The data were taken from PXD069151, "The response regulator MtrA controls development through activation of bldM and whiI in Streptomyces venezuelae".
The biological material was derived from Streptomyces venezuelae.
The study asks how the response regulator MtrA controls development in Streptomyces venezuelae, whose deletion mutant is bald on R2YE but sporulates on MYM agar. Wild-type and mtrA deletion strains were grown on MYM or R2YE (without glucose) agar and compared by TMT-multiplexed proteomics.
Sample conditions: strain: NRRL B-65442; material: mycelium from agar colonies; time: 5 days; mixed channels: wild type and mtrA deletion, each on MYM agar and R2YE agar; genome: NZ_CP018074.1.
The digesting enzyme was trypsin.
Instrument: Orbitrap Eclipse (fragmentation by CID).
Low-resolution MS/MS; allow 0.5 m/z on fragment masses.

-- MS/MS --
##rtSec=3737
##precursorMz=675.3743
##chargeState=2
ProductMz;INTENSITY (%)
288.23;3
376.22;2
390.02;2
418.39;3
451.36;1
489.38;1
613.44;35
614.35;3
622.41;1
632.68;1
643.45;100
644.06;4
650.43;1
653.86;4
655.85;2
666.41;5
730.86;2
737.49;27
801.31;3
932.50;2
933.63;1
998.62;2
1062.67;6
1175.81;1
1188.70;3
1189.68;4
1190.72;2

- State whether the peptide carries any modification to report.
  Yes. On the peptide: a TMTpro tag on the N-terminus and oxidation on M3.

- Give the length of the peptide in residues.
  Residues: 9.

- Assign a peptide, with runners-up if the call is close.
  * (+304.21)-LGM(+15.99)DPVELR (confident)

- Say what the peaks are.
  - y2, 288.23
- y5, 613.44
- y8, 932.50
- b1, 418.39
- b3, 622.41
- b4, 737.49
- b7, 1062.67
- p-H2O(2+), 666.41
- y5+i, 614.35